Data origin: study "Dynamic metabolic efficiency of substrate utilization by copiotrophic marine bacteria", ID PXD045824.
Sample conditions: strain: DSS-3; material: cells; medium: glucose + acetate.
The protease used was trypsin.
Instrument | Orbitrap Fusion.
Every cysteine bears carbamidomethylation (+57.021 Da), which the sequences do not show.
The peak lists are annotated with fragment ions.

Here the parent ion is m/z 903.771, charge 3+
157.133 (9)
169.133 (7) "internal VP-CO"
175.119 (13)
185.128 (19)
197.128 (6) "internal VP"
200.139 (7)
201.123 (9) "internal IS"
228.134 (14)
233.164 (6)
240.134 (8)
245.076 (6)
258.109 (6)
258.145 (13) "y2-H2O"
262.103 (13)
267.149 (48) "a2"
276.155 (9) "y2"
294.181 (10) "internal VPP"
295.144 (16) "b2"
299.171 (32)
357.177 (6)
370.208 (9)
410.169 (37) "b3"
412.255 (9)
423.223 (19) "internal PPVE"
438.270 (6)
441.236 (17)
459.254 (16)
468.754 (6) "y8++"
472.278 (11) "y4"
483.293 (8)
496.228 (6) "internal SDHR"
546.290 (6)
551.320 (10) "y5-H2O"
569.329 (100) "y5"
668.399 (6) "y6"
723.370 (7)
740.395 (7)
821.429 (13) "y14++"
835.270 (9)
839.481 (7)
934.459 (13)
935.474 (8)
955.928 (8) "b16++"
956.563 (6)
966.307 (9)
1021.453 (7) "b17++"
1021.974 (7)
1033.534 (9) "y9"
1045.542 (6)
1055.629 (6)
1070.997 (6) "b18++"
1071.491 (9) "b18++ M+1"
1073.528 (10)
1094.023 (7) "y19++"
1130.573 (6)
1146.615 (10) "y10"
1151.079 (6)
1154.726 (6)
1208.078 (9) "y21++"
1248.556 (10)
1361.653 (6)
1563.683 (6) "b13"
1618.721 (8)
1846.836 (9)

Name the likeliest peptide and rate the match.
FFDIDDISDHRSDLPHMVPPVEK (almost certain, 99%)
Probably mixed in: ALNLAQEVMGDNGDDDQ, 2+, precursor 902.89. Ions: 185.13 b2; 262.10 y2; 299.17 b3; 412.26 b4; 483.29 b5; 740.40 b7; 835.27 y8; 966.31 y9